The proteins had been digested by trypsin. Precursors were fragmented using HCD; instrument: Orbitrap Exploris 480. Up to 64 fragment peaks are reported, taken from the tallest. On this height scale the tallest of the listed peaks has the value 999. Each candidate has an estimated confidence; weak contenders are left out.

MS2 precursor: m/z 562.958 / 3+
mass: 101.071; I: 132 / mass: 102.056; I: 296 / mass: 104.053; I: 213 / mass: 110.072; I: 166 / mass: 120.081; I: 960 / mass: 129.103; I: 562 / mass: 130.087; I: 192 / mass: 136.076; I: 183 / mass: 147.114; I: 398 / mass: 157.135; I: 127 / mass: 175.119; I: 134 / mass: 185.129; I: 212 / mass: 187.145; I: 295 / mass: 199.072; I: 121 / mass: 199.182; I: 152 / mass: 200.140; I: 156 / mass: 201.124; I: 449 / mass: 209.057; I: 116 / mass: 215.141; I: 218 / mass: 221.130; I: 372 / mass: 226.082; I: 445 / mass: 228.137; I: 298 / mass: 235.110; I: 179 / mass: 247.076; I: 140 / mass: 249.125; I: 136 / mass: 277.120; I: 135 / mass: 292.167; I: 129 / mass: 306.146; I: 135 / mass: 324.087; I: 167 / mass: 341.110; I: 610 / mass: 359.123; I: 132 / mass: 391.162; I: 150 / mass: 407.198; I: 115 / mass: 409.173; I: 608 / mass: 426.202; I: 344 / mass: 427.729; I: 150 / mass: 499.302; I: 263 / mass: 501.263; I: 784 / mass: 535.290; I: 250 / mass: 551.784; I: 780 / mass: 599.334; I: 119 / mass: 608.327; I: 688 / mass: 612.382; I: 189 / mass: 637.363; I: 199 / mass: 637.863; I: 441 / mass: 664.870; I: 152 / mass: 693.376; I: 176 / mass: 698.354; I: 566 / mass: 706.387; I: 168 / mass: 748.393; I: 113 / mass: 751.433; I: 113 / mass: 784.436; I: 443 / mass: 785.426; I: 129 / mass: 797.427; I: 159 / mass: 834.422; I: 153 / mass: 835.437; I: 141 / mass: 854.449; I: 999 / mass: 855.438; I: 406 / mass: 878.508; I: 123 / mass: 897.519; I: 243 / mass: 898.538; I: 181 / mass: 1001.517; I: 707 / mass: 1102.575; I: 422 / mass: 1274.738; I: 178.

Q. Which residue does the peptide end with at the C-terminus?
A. The residue is lysine (K).

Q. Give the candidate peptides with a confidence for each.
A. ENDILTFGVYKMEK
Confidence: 99%

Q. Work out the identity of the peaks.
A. a1 (102.056); immonium M (104.053); immonium F (120.081); y1-H2O (129.103); y1-NH3 (130.087); immonium Y (136.076); y1 (147.114); int(LT-CO) (187.145); int(LT) (215.141); int(TF-CO) (221.130); b2-H2O (226.082); int(TF) (249.125); int(YK) (292.167); int(TFG) (306.146); b3-H2O (341.110); b3 (359.123); y3 (407.198); y7++ (427.729); y8++ (501.263); y4 (535.290); y9++ (551.784); y10++ (608.327); y11++ (664.870); y5 (698.354); y6 (797.427); y7 (854.449); y8 (1001.517); y9 (1102.575)

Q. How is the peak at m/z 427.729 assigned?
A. m/z: 427.729 | Ion: y7++ | Description: the last 7 residues (GVYKMEK), charge 2+

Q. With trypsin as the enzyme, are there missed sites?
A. After K11; 1 in total.

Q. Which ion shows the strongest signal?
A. m/z 854.449 = y7; the last 7 residues (GVYKMEK), charge 1+.

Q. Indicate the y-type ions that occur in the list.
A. y1, y3, y4, y5, y6, y7, y8, y9, y10 and y11.